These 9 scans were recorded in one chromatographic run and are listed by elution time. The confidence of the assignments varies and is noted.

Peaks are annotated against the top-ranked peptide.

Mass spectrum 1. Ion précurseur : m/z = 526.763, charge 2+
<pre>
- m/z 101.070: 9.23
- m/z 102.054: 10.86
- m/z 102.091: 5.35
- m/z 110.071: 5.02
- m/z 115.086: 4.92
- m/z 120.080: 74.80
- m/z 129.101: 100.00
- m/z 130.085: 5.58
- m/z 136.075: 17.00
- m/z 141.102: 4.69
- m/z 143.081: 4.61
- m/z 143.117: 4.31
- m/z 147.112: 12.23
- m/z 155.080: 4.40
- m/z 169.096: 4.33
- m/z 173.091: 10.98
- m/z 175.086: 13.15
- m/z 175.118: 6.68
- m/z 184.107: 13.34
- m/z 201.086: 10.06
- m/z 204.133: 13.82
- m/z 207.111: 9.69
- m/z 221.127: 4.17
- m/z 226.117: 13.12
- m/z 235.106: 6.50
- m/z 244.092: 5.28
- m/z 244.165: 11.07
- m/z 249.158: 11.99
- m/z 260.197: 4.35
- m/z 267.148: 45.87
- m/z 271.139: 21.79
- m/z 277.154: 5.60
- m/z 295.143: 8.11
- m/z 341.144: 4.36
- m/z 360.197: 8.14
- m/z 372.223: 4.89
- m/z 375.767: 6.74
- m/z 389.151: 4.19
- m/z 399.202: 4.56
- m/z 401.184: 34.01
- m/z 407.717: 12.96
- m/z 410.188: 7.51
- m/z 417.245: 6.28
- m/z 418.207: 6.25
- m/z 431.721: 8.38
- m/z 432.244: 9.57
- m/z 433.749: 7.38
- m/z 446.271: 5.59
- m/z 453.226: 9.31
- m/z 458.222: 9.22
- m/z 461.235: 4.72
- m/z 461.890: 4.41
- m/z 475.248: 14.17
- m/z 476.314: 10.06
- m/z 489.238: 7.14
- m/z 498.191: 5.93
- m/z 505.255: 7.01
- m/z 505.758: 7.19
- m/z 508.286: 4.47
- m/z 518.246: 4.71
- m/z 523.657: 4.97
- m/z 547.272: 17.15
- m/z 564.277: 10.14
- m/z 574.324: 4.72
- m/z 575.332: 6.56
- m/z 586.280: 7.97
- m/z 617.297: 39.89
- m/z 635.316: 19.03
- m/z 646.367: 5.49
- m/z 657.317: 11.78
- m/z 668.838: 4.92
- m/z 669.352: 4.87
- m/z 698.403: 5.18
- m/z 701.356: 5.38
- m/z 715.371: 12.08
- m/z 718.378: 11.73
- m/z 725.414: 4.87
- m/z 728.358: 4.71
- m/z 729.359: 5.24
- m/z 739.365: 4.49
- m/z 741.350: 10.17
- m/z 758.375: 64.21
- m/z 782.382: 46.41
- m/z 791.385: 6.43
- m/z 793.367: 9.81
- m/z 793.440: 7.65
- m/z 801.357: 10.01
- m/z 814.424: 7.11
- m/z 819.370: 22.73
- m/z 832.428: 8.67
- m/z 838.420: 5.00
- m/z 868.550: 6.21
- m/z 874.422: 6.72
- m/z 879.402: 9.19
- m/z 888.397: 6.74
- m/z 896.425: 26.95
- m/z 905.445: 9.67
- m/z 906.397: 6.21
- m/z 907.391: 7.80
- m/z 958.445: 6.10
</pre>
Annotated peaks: [(147.112, "y1 +K"), (204.133, "y2 +G"), (417.245, "y4 +NV"), (564.277, "y5 +M(+15.99)"), (635.316, "y6 +A"), (782.382, "y7 +F"), (896.425, "y8 +N"), (271.139, "b2 +(+57.02)-VN"), (418.207, "b3 +F"), (489.238, "b4 +A"), (130.085, "y1-NH3"), (832.428, "y8-CH4SO"), (879.402, "y8-NH3"), (401.184, "b3-NH3"), (888.397, "b8-H2O"), (129.101, "a1"), (518.246, "precursor-NH3 2+"), (120.080, "immonium F")]
Proposed peptide: (+57.02)-VNFAM(+15.99)NVGK (0.85)

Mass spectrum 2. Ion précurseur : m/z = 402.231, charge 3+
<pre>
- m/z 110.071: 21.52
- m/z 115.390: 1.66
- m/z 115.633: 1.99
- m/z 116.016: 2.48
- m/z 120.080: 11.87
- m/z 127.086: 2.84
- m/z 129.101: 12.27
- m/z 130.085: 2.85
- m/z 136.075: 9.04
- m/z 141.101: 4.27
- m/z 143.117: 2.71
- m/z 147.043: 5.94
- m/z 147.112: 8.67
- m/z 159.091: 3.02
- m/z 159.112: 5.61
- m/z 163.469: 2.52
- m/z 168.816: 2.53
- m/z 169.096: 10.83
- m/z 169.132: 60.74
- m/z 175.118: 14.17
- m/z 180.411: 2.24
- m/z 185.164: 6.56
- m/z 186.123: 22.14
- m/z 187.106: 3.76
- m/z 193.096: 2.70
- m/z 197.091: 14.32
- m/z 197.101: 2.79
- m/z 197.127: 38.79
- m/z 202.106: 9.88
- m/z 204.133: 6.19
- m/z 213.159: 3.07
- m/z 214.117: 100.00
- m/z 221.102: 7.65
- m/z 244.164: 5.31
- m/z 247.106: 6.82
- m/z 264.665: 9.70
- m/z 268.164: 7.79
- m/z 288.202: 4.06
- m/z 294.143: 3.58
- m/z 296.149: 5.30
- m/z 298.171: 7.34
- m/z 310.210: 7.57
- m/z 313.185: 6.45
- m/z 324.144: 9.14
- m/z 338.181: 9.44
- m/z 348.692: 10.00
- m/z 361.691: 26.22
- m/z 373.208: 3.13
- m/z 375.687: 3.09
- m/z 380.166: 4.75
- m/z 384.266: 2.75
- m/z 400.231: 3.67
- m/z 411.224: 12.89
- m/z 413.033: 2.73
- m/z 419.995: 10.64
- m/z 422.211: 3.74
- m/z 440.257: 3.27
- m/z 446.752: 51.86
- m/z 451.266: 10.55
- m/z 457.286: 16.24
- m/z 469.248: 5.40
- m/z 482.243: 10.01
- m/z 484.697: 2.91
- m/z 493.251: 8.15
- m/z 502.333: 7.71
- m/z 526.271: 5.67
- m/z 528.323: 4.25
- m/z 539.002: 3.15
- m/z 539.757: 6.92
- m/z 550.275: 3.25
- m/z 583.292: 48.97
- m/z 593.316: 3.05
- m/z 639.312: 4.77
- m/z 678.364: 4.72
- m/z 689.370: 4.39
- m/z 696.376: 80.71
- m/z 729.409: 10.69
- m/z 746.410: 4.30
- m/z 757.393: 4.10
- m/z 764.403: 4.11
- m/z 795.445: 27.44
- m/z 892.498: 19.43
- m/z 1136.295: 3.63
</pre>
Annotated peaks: [(147.112, "y1 +K"), (204.133, "y2 +G"), (469.248, "y4 +H(+57.02)A"), (526.271, "y5 +G"), (583.292, "y6 +G"), (696.376, "y7 +I"), (348.692, "y7 2+"), (795.445, "y8 +V"), (892.498, "y9 +P"), (446.752, "y9 2+"), (298.171, "y9 3+"), (214.117, "b2 +VN"), (313.185, "b3 +V"), (129.101, "y1-H2O"), (130.085, "y1-NH3"), (187.106, "y2-NH3"), (197.091, "b2-NH3"), (186.123, "a2"), (169.132, "int(VP-CO)"), (185.164, "int(VI-CO)"), (197.127, "int(VP)"), (213.159, "int(VI)"), (310.210, "int(PVI)"), (380.166, "int(GGH(+57.02)A)"), (422.211, "int(IGGH(+57.02))"), (110.071, "immonium H")]
Proposed peptide: VNVPVIGGH(+57.02)AGK (0.75)

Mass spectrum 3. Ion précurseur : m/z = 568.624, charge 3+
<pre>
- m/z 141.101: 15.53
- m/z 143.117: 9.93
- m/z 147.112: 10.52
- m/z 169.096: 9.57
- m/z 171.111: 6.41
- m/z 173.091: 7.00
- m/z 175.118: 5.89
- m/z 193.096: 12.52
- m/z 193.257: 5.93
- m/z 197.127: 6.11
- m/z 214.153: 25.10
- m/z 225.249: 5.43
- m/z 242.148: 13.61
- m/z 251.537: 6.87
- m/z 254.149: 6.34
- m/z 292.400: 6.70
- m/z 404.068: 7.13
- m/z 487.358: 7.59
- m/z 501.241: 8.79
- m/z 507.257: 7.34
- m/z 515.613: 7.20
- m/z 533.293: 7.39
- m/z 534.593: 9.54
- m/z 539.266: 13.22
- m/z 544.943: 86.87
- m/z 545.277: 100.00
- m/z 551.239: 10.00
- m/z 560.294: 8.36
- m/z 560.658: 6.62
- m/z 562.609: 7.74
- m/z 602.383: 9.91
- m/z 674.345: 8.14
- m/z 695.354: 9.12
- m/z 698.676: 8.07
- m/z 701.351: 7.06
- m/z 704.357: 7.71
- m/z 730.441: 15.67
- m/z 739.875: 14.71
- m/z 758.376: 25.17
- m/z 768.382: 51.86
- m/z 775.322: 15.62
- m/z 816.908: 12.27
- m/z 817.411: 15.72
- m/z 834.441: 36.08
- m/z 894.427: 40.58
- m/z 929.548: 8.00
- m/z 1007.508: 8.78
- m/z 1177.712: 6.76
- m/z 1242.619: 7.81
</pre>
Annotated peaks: [(147.112, "y1 +K"), (487.358, "y4 +VLK"), (602.383, "y5 +D"), (730.441, "y6 +Q"), (704.357, "y11 2+"), (739.875, "y12 2+ +A"), (768.382, "y13 2+ +G"), (816.908, "y14 2+ +P"), (544.943, "y14 3+"), (169.096, "b2 +AP"), (775.322, "b7"), (695.354, "y11-H2O 2+"), (141.101, "a2"), (545.277, "y14 3+ 13C"), (817.411, "y14 2+ 13C")]
Proposed peptide: APGAE(+57.02)EYAQQDVLKK (0.35); else APGAEE(+57.02)YAQQDVLKK (0.35)

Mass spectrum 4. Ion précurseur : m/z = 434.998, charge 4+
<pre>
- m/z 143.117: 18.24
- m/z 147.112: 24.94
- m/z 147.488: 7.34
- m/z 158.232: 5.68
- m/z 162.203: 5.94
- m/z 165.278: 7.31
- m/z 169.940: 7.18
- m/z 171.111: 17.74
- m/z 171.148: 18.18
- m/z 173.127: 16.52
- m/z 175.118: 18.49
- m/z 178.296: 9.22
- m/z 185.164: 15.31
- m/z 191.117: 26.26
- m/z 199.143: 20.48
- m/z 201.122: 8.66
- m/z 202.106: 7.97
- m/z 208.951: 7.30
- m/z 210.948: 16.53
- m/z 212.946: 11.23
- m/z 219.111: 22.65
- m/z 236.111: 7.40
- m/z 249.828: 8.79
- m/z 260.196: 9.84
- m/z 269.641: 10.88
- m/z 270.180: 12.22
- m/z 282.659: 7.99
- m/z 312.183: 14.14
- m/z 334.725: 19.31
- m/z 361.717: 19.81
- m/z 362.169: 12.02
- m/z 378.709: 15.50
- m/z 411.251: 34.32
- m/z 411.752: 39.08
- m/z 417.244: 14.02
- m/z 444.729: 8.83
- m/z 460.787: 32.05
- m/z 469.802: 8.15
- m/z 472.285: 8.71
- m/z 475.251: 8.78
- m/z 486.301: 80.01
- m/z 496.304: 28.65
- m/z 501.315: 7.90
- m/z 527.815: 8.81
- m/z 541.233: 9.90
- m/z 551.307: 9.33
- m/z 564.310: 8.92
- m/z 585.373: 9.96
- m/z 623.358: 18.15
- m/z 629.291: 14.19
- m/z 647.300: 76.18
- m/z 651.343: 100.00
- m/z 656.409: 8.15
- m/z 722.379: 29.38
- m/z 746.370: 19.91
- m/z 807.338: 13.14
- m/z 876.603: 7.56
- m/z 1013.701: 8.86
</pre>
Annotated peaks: [(147.112, "y1 +K"), (486.301, "y4 +PGK(+57.02)"), (623.358, "y5 +H"), (312.183, "y5 2+"), (361.717, "y6 2+ +V"), (411.251, "y7 2+ +V"), (460.787, "y8 2+ +V"), (496.304, "y9 2+ +A"), (362.169, "b3 +TPY"), (475.251, "b4 +L"), (647.300, "b6 +GD"), (746.370, "b7 +V"), (629.291, "b6-H2O"), (171.111, "a2"), (270.180, "int(VAV)")]
Proposed peptide: TPYLGDVAVVVHPGK(+57.02)K (0.70)

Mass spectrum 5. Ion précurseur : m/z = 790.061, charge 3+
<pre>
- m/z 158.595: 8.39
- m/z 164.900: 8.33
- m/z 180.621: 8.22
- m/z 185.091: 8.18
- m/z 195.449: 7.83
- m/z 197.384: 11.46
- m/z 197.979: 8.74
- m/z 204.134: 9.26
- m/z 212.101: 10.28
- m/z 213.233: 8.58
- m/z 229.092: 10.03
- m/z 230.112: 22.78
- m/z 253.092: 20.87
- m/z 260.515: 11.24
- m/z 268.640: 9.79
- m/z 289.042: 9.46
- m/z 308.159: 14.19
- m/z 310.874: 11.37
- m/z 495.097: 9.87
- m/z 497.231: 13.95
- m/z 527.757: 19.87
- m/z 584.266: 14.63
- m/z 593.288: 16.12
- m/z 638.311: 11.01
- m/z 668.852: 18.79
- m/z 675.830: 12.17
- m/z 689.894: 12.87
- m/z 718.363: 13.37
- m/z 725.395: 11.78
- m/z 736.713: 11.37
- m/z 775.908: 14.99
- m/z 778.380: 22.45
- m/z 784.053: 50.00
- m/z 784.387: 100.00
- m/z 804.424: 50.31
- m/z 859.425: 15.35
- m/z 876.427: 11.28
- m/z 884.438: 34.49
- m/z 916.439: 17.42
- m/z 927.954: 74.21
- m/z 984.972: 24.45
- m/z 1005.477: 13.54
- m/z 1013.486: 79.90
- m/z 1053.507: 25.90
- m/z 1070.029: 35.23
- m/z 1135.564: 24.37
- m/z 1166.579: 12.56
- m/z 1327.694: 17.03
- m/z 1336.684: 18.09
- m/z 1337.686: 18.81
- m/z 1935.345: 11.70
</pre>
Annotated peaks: [(859.425, "y8"), (1053.507, "y9 +H(+57.02)"), (1166.579, "y10 +I"), (1336.684, "y12 +GL"), (668.852, "y12 2+"), (725.395, "y13 2+ +I"), (775.908, "y14 2+ +T"), (804.424, "y15 2+ +G"), (884.438, "y16 2+ +C(+57.02)"), (927.954, "y17 2+ +S"), (984.972, "y18 2+ +N"), (1013.486, "y19 2+ +G"), (1070.029, "y20 2+ +I"), (230.112, "b2 +QT"), (212.101, "b2-H2O"), (497.231, "b5-NH3"), (584.266, "b6-NH3"), (784.053, "precursor-H2O 3+"), (784.387, "precursor-NH3 3+"), (229.092, "int(NN)"), (1337.686, "y12 13C")]
Proposed peptide: QTIGNSC(+57.02)GTIGLIH(+57.02)AVANNQDK (0.40); else QTIGNSC(+57.02)GTIGLIHAVANNQDK(+57.02) (0.15); else QTIGNSC(+57.02)GTIGLIHAVANNQD(+57.02)K (0.15)

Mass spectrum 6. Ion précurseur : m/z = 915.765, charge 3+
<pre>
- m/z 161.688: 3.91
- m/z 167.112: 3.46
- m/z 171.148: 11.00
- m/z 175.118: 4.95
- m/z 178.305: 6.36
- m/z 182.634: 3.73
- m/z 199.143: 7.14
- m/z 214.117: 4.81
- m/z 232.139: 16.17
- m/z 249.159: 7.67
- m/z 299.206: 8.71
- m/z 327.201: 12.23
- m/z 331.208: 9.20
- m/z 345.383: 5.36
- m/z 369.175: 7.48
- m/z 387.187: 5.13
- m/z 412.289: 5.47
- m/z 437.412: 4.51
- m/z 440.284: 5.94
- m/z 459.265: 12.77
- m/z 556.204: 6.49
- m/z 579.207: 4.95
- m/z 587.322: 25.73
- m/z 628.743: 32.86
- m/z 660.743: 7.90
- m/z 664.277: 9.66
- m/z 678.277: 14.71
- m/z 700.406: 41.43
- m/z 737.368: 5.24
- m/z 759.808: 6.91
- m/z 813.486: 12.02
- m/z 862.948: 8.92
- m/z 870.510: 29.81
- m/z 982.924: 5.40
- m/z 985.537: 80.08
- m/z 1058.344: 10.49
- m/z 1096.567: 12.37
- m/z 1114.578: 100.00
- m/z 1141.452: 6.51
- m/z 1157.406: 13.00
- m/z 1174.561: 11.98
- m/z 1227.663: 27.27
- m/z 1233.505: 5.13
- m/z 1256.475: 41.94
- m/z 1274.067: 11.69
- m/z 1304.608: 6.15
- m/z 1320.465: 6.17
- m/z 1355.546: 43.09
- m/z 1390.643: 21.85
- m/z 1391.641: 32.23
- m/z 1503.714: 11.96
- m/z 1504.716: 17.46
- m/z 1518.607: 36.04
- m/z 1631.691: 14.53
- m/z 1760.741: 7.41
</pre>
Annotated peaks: [(175.118, "y1 +R"), (232.139, "y2 +G"), (331.208, "y3 +V"), (459.265, "y4 +Q"), (587.322, "y5 +Q"), (700.406, "y6 +I"), (813.486, "y7 +I"), (870.510, "y8 +G"), (985.537, "y9 +N(+0.98)"), (1114.578, "y10 +E"), (1227.663, "y11 +I"), (1274.067, "y22 2+"), (199.143, "b2 +VV"), (1141.452, "b10"), (1256.475, "b11 +D"), (628.743, "b11 2+"), (1355.546, "b12 +V"), (678.277, "b12 2+"), (1518.607, "b13 +Y"), (759.808, "b13 2+"), (1631.691, "b14 +I"), (1760.741, "b15 +E"), (1096.567, "y10-H2O"), (171.148, "a2"), (214.117, "int(VN)")]
Proposed peptide: VVNDDC(+57.02)THEADVYIEN(+0.98)GIIQQVGR (0.99)

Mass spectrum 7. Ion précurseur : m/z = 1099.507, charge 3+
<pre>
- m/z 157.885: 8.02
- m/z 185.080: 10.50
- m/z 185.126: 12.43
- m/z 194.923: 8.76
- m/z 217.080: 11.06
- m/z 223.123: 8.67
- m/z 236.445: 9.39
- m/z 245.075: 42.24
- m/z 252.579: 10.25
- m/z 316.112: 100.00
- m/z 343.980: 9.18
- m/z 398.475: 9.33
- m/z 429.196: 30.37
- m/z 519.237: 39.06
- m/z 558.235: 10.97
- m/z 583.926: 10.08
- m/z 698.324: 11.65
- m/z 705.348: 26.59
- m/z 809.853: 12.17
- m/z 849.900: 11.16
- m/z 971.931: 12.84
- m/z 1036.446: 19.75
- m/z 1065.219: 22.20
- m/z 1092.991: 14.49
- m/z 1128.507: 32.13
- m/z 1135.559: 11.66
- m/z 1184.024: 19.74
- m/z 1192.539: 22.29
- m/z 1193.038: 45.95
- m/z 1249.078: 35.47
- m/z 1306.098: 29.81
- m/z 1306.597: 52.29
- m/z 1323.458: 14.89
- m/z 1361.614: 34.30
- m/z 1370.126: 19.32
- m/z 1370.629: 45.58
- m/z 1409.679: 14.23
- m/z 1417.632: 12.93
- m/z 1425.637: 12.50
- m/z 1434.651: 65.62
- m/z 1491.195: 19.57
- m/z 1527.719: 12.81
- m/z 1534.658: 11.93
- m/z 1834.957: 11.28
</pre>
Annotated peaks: [(519.237, "y4"), (849.900, "y14 2+"), (971.931, "y16 2+ +EN(+0.98)"), (1036.446, "y17 2+ +E"), (1092.991, "y18 2+ +L"), (1128.507, "y19 2+ +A"), (1192.539, "y20 2+ +Q"), (1249.078, "y21 2+ +I"), (1306.098, "y22 2+ +N"), (1370.126, "y23 2+ +Q"), (1434.651, "y24 2+ +E"), (1491.195, "y25 2+ +L"), (245.075, "b2 +DE"), (316.112, "b3 +A"), (429.196, "b4 +L"), (558.235, "b5 +E"), (1184.024, "y20-NH3 2+"), (1361.614, "y23-NH3 2+"), (1425.637, "y24-H2O 2+"), (217.080, "a2"), (185.126, "int(AL)"), (1193.038, "y20 2+ 13C"), (1306.597, "y22 2+ 13C"), (1370.629, "y23 2+ 13C")]
Proposed peptide: DEALEQNIQALEEN(+0.98)HQTQEQESLVQEDK (0.60); else DEALEQNIQALEENHQTQEQ(+0.98)ESLVQEDK (0.10); else DEALEQNIQALEENHQTQ(+0.98)EQESLVQEDK (0.10); else DEALEQNIQALEENHQ(+0.98)TQEQESLVQEDK (0.05)

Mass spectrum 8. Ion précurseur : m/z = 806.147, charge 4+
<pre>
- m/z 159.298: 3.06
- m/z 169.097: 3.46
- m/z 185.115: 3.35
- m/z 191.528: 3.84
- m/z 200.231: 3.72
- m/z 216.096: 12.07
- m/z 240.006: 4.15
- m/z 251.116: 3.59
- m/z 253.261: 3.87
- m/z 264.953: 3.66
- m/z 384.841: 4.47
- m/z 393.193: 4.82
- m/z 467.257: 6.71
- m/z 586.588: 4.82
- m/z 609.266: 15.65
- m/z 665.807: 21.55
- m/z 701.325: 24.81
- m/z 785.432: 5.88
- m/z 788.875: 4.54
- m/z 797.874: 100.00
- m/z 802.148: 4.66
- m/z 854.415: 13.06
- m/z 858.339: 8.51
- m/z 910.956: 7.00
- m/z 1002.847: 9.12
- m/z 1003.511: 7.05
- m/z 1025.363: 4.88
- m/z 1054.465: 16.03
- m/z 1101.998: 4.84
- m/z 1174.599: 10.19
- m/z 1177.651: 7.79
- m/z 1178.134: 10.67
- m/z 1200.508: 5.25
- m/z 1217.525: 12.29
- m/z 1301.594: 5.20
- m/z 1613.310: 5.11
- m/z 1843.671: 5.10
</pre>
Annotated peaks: no assignments
Proposed peptide: no reliable match

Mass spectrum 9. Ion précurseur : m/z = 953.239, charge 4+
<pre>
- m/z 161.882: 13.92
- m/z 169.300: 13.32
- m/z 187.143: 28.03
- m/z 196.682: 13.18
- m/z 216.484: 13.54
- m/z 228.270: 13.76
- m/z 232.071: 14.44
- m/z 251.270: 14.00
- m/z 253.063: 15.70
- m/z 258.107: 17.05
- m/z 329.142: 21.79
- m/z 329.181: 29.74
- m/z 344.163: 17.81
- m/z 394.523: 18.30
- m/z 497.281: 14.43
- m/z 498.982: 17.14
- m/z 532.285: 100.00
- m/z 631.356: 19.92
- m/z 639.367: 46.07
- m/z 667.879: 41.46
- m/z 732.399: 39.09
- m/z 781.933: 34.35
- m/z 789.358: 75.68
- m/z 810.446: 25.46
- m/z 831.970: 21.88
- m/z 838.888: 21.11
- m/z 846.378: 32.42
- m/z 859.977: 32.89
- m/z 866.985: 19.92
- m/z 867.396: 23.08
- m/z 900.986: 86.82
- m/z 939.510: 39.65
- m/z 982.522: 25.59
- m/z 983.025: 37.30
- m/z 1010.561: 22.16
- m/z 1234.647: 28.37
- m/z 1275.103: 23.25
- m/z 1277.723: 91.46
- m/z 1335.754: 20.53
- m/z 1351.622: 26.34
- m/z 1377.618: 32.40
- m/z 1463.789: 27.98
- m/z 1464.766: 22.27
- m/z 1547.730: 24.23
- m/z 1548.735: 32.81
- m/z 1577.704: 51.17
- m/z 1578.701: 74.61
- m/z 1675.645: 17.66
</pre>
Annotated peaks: no assignments
Proposed peptide: none found

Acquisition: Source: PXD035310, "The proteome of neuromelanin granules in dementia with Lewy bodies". This one is from Homo sapiens. The protease here was trypsin. MS/MS on Orbitrap Fusion Lumos, fragmentation by HCD.